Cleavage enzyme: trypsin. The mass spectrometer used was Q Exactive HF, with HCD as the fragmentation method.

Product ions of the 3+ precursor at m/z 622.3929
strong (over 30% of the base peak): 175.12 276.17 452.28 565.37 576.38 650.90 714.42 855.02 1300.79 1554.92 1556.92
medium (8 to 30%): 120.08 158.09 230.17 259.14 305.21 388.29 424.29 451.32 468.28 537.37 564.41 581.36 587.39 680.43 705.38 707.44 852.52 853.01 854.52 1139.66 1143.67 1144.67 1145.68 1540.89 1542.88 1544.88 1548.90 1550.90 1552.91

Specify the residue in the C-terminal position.
Arginine, written R.

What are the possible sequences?
(+304.21)-FIPGK(+304.21)PVLETR
Probability correct: 0.99

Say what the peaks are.
120.08 (F immonium); 158.09 (y1-NH3); 175.12 (y1); 259.14 (y2-NH3); 276.17 (y2); 305.21 (intact tag); 424.29 (a1); 452.28 (b1); 537.37 (a2); 565.37 (b2); 576.38 (b5^2); 587.39 (internal PGK(+304.21)); 650.90 (y9^2); 707.44 (y10^2); 714.42 (y6); 1300.79 (y9)

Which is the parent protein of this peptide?
NFU1 iron-sulfur cluster scaffold homolog, mitochondrial (Nfu1, Q9QZ23), residues 72 to 82.